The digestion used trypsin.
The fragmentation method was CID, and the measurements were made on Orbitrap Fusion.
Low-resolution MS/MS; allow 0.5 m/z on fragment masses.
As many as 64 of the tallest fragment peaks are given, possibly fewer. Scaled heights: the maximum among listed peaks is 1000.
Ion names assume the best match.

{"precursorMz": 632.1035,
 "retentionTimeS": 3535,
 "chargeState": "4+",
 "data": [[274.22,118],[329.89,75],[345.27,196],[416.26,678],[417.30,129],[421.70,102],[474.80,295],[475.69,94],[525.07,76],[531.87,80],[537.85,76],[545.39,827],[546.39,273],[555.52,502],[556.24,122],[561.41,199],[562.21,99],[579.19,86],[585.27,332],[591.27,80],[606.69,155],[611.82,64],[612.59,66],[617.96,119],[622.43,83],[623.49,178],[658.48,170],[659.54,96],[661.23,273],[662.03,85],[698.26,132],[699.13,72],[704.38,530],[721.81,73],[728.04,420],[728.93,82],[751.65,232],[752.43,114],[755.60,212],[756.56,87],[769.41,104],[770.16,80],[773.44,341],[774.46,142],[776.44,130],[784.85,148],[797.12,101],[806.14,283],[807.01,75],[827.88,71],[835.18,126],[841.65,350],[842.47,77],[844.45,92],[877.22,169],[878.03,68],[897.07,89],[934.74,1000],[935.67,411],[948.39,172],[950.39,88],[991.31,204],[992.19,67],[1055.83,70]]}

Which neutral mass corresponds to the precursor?
2524.385 Da, found by subtracting 1.00728 from the m/z and multiplying the difference by 4.

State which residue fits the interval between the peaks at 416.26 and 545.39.
The residue matching the gap of 129.13 is glutamate (E), residue mass 129.04.

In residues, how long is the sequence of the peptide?
Its length is 24 residues.

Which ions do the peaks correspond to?
274.22 → y2 +VR
345.27 → y3 +A
416.26 → y4 +A
545.39 → y5 +E
658.48 → y6 +L
329.89 → y6++
773.44 → y7 +D
844.45 → y8 +A
591.27 → y17+++
776.44 → y22+++
755.60 → b14++
806.14 → b15++ +T
841.65 → b16++ +A
934.74 → b18++ +AD
991.31 → b19++ +L
1055.83 → b20++ +E
704.38 → b20+++
728.04 → b21+++ +A
797.12 → b15-H2O++
877.22 → b17++ or y17-H2O++
417.30 → y4 M+1
546.39 → y5 M+1
659.54 → y6 M+1
774.46 → y7 M+1

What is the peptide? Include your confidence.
{"AQLEEIAKAKQADLTAADLEAAVR": 0.99}